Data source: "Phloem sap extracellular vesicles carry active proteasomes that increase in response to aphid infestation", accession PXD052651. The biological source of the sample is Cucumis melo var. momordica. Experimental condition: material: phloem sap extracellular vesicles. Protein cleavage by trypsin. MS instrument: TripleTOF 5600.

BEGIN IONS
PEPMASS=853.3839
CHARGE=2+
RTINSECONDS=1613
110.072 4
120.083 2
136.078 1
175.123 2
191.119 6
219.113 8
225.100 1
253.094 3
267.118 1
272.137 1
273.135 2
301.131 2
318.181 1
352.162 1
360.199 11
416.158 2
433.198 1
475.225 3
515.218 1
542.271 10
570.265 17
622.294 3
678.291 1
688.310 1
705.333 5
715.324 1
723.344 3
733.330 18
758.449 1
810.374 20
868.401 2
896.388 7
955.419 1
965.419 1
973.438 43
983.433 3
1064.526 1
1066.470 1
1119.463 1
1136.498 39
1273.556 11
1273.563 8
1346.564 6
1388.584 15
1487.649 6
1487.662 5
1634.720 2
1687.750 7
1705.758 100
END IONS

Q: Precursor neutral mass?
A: 1704.753 Da, the result of (m/z minus 1.00728) times 2.

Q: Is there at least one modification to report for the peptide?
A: No, there is none to report.

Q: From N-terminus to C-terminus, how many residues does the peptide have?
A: Number of residues: 14.

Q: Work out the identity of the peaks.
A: 360.199 (y3), 475.225 (y4), 622.294 (y5), 723.344 (y6), 810.374 (y7), 973.438 (y8), 1136.498 (y9), 1273.563 (y10), 1388.584 (y11), 1487.649 (y12), 1634.720 (y13), 219.113 (b2), 318.181 (b3), 570.265 (b5), 733.330 (b6), 896.388 (b7), 983.433 (b8), 1346.564 (b11), 272.137 (y2-17), 705.333 (y6-18), 955.419 (y8-18), 1119.463 (y9-17), 715.324 (b6-18), 965.419 (b8-18), 1066.470 (b9-18), 191.119 (a2), 542.271 (a5), 868.401 (a7), 1705.758 (parent), 225.100 (int(DH-28)), 253.094 (int(DH)), 273.135 (int(HY-28)), 301.131 (int(HY)), 352.162 (int(VDH)), 416.158 (int(DHY)), 110.072 (imm. H), 120.083 (imm. F)

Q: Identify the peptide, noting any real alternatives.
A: AFVDHYYSTFDANR
Confidence: almost certain, 99%

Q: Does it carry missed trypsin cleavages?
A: The peptide contains none.

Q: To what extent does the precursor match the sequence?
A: The mass error is 0.0 ppm, as the calculated m/z is 853.3839.

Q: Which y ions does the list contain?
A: y3, y4, y5, y6, y7, y8, y9, y10, y11, y12 and y13.

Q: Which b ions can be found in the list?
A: b2, b3, b5, b6, b7, b8 and b11.